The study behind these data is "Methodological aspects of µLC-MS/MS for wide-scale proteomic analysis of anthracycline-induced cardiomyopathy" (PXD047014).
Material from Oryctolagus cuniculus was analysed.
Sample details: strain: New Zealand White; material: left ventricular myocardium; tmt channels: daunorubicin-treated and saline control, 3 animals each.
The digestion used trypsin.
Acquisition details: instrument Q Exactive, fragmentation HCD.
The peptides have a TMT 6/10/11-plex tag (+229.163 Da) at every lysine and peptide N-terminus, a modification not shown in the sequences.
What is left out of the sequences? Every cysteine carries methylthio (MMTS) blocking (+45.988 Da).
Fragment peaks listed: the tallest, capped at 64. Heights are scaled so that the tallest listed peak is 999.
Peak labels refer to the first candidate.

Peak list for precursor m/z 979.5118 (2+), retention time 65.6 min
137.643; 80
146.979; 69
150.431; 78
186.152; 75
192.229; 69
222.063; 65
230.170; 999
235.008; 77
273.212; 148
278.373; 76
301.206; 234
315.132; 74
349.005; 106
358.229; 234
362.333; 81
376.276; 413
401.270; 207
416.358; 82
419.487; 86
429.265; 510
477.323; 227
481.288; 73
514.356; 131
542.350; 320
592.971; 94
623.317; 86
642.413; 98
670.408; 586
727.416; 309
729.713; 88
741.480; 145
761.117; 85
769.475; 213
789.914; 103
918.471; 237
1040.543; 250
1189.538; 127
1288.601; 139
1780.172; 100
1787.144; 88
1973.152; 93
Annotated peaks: 376.276 -> y1 +K | 477.323 -> y2 +T | 727.416 -> y4 +SY | 1040.543 -> y7 +PTD | 1189.538 -> y8 +C | 1288.601 -> y9 +V | 301.206 -> b1 +A | 358.229 -> b2 +G | 429.265 -> b3 +A | 542.350 -> b4 +L | 670.408 -> b5 +Q | 769.475 -> b6 +V | 918.471 -> b7 +C | 273.212 -> a1 | 401.270 -> a3 | 514.356 -> a4 | 642.413 -> a5 | 741.480 -> a6 | 230.170 -> whole tag
Putative peptide: AGALQVCPTDSYTK (99%)
Molecular formula: C79[13C]8H142N18[15N]2O26S2
Error: +1.8 ppm
From protein: Talin 2 (TLN2, G1T4P7)
Position in protein: 1929-1942
Protein's organism: Oryctolagus cuniculus
Order not fixed by the main ion series: P8-D10, S11-Y12